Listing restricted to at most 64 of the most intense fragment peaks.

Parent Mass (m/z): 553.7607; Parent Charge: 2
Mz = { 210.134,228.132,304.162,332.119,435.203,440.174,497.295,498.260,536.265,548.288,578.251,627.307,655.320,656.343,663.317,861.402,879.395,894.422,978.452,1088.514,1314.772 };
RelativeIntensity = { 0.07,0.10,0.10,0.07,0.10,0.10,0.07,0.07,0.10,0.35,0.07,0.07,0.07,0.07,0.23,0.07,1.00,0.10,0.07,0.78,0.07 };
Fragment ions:
- 304.162: y2
- 435.203: y3
- 548.288: y4
- 663.317: y5
- 879.395: y7
- 978.452: y8
- 228.132: b2
Peptide call: QVSEDLMER
ID confidence: 0.99
Elemental formula: C44H75N13O18S
Theoretical neutral mass: 1105.5074 Da
Bonds covered: 6 of 8
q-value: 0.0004
Precursor neutral mass: 1105.507 Da
Stretches of unproven order: S3-E4, E8-R9

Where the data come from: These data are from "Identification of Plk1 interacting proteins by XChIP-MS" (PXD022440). The biological material was derived from Xenopus laevis. Digestion: trypsin. Measured on TripleTOF 4600.